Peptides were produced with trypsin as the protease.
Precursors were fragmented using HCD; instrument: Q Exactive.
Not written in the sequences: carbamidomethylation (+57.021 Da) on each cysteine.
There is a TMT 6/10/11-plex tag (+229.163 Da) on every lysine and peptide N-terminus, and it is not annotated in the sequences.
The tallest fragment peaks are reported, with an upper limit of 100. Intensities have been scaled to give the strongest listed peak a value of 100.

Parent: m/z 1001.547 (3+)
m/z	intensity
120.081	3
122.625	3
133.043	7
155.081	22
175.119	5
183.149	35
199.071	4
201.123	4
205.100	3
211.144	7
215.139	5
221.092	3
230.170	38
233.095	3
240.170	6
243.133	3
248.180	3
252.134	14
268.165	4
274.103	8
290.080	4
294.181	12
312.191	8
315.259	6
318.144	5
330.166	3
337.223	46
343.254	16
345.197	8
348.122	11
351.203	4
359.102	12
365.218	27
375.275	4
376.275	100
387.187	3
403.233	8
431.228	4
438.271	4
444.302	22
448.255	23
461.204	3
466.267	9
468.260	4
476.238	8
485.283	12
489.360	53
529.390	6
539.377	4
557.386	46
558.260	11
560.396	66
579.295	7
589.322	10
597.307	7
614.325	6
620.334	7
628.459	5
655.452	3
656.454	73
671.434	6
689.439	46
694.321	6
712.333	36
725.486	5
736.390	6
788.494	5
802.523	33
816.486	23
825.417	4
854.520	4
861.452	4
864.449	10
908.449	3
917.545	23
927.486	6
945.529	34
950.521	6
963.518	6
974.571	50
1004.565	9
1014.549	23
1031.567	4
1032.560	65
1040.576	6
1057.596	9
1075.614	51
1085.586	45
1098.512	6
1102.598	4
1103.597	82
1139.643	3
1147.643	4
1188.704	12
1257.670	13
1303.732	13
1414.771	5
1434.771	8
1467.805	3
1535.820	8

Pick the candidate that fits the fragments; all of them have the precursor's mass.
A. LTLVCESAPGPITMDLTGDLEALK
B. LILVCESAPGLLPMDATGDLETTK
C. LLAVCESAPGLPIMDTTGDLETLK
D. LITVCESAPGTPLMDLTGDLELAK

A.

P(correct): 99%
Annotation: 376.28 [y1] | 489.36 [y2] | 560.40 [y3] | 689.44 [y4] | 802.52 [y5] | 917.55 [y6] | 974.57 [y7] | 1075.61 [y8] | 1188.70 [y9] | 1303.73 [y10] | 1434.77 [y11] | 1535.82 [y12] | 950.52 [y16^2] | 343.25 [b1] | 444.30 [b2] | 557.39 [b3] | 656.45 [b4] | 816.49 [b5] | 945.53 [b6] | 1032.56 [b7] | 1103.60 [b8] | 1257.67 [b10] | 1467.81 [b12] | 671.43 [y4-H2O] | 539.38 [b3-H2O] | 1014.55 [b7-H2O] | 1085.59 [b8-H2O] | 315.26 [a1] | 529.39 [a3] | 628.46 [a4] | 788.49 [a5] | 1004.57 [a7] | 155.08 [int. PG] | 183.15 [int. PI-CO] | 205.10 [int. TM-CO] | 211.14 [int. PI] | 215.14 [int. TL] | 233.10 [int. TM] | 243.13 [int. LE] | 252.13 [int. PGP] | 268.17 [int. GPI] | 274.10 [int. TGD] | 290.08 [int. CE] | 294.18 [int. PIT-H2O] | 312.19 [int. PIT] | 330.17 [int. DLT] | 348.12 [int. TMD] | 365.22 [int. PGPI] | 387.19 [int. DLTG] | 461.20 [int. ITMD] | 466.27 [int. PGPIT] | 558.26 [int. PITMD] | 597.31 [int. PGPITM] | 133.04 [Imm-C(cam)] | 230.17 [tag ion]